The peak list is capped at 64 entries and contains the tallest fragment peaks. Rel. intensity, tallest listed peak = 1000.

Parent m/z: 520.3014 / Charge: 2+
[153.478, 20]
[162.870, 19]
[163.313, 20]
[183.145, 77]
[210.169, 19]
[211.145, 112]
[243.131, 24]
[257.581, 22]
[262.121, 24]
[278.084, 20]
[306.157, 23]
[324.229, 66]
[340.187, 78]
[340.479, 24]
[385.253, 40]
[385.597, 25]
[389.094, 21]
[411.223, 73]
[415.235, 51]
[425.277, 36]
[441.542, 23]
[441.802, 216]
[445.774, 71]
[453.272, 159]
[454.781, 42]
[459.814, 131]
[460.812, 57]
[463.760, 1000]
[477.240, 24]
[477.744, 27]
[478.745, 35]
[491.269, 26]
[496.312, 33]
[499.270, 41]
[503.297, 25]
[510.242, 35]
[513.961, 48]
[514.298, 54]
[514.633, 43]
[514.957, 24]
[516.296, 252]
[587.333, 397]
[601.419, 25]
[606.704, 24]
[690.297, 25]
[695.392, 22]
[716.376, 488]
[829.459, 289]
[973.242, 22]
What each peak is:
306.157 y2 +RM
516.296 y4 +PI
587.333 y5 +A
716.376 y6 +E
829.459 y7 +I
415.235 y7 2+
463.760 y8 2+ +P
211.145 b2 +LP
324.229 b3 +I
453.272 b4 +E
445.774 b8 2+
499.270 y4-NH3
425.277 a4
340.187 internal-PIE
411.223 internal-PIEA
Likeliest peptide: LPIEAPIRM
Certainty: firm, 99%
Competing matches: nothing close
Error: -1.3 ppm
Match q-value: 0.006
Protein match: Cytochrome c oxidase subunit 2 (MT-CO2, P00403)
Residues: 144-152
Species: Homo sapiens
Neutral mass: 1038.588 Da
Order taken from the database: P6-I7

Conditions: The biological source of the sample is Homo sapiens. Experimental condition: material: peripheral blood mononuclear cells; clinical group: acute myeloid leukemia; extract: HLA-bound peptides (immunoprecipitation). Sample preparation did not include digestion with a protease. Note that fragmentation was by CID.